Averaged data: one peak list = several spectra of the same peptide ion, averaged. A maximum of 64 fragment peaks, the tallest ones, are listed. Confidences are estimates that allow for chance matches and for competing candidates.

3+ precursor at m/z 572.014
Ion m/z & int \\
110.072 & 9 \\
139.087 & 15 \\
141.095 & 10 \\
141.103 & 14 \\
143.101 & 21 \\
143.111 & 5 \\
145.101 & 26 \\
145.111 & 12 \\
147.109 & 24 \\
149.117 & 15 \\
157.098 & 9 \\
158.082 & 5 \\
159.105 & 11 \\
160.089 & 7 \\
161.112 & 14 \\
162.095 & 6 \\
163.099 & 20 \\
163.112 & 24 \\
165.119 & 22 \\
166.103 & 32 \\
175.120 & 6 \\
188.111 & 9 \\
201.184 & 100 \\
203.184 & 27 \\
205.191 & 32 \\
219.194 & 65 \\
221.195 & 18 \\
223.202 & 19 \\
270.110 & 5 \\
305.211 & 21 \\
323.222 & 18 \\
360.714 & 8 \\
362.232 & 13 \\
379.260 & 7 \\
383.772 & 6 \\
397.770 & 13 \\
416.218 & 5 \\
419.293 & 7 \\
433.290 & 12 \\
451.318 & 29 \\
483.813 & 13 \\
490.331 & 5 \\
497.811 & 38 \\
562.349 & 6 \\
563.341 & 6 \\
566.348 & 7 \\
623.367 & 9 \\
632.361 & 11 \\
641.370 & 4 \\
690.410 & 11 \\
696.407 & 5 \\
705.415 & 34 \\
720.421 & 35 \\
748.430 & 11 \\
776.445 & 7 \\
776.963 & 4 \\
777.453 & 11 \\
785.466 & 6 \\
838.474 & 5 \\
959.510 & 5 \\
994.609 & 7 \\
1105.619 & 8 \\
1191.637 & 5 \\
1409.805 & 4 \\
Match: (itraq8)-GK(itraq8)AEPGDK(itraq8) (0.99)
PTMs: an iTRAQ 8-plex tag on the N-terminus, an iTRAQ 8-plex tag on K2 and an iTRAQ 8-plex tag on K8
Formula: C54[13C]21H128N19[15N]3O22
Intensity explained: 20%
Bonds covered: 7 of 7
Source protein: PEP-dependent dihydroxyacetone kinase, ADP-binding subunit DhaL (dhaL, P76014)
Stretches of unproven order: none
Ion assignments: y1 451.318, y2 566.348, y3 623.367, y4 720.421, y4++ 360.714, b1 362.232, b2++ 397.770, b3++ 433.290, b4 994.609, b4++ 497.811, b7++ 632.361, whole tag 305.211

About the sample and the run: Species: Escherichia coli. These are HCD spectra.